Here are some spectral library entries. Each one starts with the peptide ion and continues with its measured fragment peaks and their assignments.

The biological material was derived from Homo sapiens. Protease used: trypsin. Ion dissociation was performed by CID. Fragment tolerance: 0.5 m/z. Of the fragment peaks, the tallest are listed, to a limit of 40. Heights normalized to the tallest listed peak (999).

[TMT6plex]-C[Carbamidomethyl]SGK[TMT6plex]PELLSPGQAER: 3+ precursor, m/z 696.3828
230.12 262
376.23 200
432.17 135
446.15 195 b4 2+
446.86 240
489.87 141
491.22 127
559.18 321 b6 2+
559.86 625
616.14 479 b7 2+
657.21 363 y6
658.26 306
664.62 337
666.06 132
672.70 669 b8 2+
674.62 163
679.25 144
684.71 181
687.76 854
690.49 232 precursor-H2O 3+
707.10 181
716.23 377 b9 2+
744.21 258 y7
745.29 140 y7 M+1
849.75 193 y14 2+
857.28 291 y8
858.34 161 y8 M+1
893.00 128
930.01 240
957.35 437 b14 2+
965.76 999
967.11 904
970.37 239 y9
971.41 233
978.33 152
1196.52 151 y11
1197.45 176
1234.47 165
1235.65 265
1236.71 128
How sure: confident

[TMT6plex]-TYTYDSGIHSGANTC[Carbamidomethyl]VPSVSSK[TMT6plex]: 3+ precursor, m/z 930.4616
550.30 129 y3
634.35 73 b9 2+
677.85 97 b10 2+
697.30 50 b11-H2O 2+
712.32 110
741.86 127 b12 2+
798.96 167 b13 2+
825.45 133
827.20 62
830.28 56 y14 2+
832.24 52
833.34 999 y6
834.46 202 y6 M+1
840.36 78 b14-H2O 2+
841.39 56
849.43 90 b14 2+
864.26 83
866.33 234
873.30 283 b5
874.80 158
884.22 113
907.09 50
912.57 262
915.27 129
918.72 116
920.39 51 b15-H2O 2+
921.65 85
959.09 112 y17 2+
965.10 85
970.19 113 b16-H2O 2+
979.09 443 b16 2+
1017.44 92 b7
1092.75 148 y8
1130.54 186 b8
1131.49 50 b8 M+1
1193.61 70 y9
1267.51 72 b9
1307.63 61 y10
1435.71 53 y12
1522.78 63 y13
How sure: confident

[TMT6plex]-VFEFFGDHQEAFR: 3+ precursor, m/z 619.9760
244.12 302
376.35 414
393.22 175 y3
394.51 510 y6 2+
491.22 155
495.27 139
518.24 159
522.22 368 y4
523.15 143 y4 M+1
545.21 142
547.16 307
554.02 229 y9 2+
565.75 289
591.25 151
592.30 185
598.33 126
599.64 201
602.28 504
603.37 241
605.02 677 b8 2+ or b3
606.45 374
608.61 203
611.43 569
614.27 496
631.23 254
650.13 463 y5
651.14 256 y5 M+1
667.90 222
669.16 320 b9 2+
733.47 154 b10 2+
752.17 297 b4
753.26 259
769.14 145 b11 2+ or y6-H2O
787.29 144 y6
808.55 999
828.92 238
864.28 343
959.25 125 y8
1071.46 167 b7
1072.57 331
How sure: confident